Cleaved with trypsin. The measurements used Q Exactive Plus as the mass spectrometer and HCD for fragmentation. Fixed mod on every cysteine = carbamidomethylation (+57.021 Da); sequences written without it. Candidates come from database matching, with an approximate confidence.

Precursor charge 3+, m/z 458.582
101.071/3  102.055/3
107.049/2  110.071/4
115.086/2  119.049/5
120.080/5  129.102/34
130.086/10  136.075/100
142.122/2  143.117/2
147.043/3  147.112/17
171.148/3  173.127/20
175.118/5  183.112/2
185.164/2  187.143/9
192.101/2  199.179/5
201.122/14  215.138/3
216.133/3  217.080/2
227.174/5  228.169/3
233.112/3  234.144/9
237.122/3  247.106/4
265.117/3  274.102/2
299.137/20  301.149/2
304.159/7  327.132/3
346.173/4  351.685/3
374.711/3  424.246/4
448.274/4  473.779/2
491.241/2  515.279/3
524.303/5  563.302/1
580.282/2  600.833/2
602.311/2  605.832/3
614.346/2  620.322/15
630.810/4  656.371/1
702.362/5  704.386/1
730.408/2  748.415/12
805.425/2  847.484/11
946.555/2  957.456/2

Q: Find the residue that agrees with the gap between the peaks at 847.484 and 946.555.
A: Subtraction gives 99.071, which matches the residue mass of valine (V) (99.068).

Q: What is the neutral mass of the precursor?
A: 1372.724 Da [(m/z − 1.00728) × 3].

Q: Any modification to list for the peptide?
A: The answer is no.

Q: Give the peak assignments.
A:
m/z 147.112: y1 +K
m/z 234.144: y2 +S
m/z 448.274: y4 +TL
m/z 563.302: y5 +D
m/z 620.322: y6 +G
m/z 748.415: y7 +K
m/z 374.711: y7 2+
m/z 847.484: y8 +V
m/z 424.246: y8 2+
m/z 946.555: y9 +V
m/z 473.779: y9 2+
m/z 524.303: y10 2+ +T
m/z 605.832: y11 2+ +Y
m/z 327.132: b2 +YY
m/z 129.102: y1-H2O
m/z 130.086: y1-NH3
m/z 216.133: y2-H2O
m/z 602.311: y6-H2O
m/z 730.408: y7-H2O
m/z 299.137: a2
m/z 173.127: int. TV-CO
m/z 183.112: int. TV-H2O
m/z 187.143: int. TL-CO
m/z 201.122: int. TV
m/z 215.138: int. TL
m/z 217.080: int. DT
m/z 228.169: int. VK
m/z 237.122: int. YT-CO
m/z 247.106: int. YT-H2O
m/z 265.117: int. YT
m/z 274.102: int. GDT
m/z 301.149: int. KGD
m/z 136.075: Imm-Y

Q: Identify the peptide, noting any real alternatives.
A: YYTVVKGDTLSK
Match confidence: 99%